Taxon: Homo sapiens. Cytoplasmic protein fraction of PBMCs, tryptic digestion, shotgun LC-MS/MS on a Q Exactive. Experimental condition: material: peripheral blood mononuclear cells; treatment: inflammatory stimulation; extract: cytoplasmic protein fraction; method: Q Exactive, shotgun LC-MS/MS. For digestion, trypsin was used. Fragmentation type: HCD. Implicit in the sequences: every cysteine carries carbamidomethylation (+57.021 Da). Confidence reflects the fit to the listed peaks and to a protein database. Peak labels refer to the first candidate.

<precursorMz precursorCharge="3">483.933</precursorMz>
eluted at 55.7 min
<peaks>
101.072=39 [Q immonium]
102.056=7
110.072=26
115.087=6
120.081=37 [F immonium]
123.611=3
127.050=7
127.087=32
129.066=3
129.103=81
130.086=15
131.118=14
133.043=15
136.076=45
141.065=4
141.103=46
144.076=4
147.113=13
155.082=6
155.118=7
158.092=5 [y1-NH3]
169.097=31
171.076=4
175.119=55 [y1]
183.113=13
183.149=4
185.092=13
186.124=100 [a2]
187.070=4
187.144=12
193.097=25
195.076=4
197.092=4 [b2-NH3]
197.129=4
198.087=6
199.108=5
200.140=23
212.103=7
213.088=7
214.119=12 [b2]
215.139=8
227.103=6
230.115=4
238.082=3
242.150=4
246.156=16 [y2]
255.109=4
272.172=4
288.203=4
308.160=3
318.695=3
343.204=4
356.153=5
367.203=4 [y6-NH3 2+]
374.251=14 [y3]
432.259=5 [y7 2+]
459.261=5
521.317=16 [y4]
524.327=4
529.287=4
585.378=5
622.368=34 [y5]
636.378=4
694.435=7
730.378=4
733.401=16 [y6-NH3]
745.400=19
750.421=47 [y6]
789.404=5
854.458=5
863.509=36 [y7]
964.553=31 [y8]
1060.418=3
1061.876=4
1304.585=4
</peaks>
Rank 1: NVGSQTLQTFKAR
Chance of being right: 99%
Mods: none; Theoretical neutral mass: 1448.7736 Da; Bond coverage: 9 of 12; Order taken from the database: N1-V2, G3-Q5